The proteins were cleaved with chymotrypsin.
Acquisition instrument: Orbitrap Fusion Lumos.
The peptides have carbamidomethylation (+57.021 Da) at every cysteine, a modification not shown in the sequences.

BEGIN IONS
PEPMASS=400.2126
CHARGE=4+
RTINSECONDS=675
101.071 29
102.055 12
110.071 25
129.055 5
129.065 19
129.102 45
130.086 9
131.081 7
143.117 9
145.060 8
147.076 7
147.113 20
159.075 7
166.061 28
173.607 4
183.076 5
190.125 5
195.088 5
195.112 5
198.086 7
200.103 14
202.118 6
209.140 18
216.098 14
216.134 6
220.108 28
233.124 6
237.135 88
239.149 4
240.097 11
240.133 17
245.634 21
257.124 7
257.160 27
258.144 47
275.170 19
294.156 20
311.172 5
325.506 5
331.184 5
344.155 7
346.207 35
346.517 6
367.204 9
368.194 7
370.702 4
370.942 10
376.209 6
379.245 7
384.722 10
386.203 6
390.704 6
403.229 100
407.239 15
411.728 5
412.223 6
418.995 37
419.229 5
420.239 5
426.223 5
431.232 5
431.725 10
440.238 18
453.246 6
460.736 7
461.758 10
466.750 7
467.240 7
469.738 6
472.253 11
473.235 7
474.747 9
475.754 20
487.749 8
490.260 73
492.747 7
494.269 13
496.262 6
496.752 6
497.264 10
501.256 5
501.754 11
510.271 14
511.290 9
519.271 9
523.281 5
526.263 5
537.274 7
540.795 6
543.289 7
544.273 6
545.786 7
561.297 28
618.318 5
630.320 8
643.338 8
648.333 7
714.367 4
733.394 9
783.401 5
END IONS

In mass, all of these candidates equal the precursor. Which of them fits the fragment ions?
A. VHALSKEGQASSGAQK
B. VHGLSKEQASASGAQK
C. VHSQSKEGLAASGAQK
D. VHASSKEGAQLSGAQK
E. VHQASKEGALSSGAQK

Best fit: B
Match counts for b and y ions: 13 for A, 19 for B, 12 for C, 9 for D and 10 for E.

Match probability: 0.99
Marked peaks: 403.229 (y4); 237.135 (b2); 490.260 (y5); 258.144 (y2-NH3); 129.102 (y1-H2O); 346.207 (y3); 101.071 (imm Q); 561.297 (y6); 257.160 (y2-H2O); 110.071 (imm H); 245.634 (y5²⁺); 147.113 (y1); 475.754 (b9²⁺); 294.156 (b3); 129.065 (internal GA); 275.170 (y2); 209.140 (a2); 440.238 (b8²⁺); 407.239 (b4); 200.103 (internal QA); 510.271 (b10-H2O²⁺); 216.098 (internal ASG); 494.269 (b5); 102.055 (imm E); 472.253 (y5-H2O); 431.725 (b8-NH3²⁺); 733.394 (b7-H2O); 519.271 (b10²⁺); 130.086 (y1-NH3); 367.204 (b7-H2O²⁺); 630.320 (y7-H2O); 145.060 (internal SG); 198.086 (internal ASG-H2O); 473.235 (y5-NH3); 543.289 (y6-H2O); 344.155 (internal SGAQ); 467.240 (b9-NH3²⁺); 466.750 (b9-H2O²⁺); 131.081 (internal AS-CO); 648.333 (y7); 257.124 (internal GAQ); 545.786 (b11-H2O²⁺); 379.245 (a4); 159.075 (internal AS); 544.273 (y6-NH3); 216.134 (internal SK); 376.209 (b7²⁺); 386.203 (y4-NH3); 346.517 (b10³⁺); 202.118 (y4²⁺); 195.088 (internal HG); 431.232 (b8-H2O²⁺); 173.607 (y3²⁺)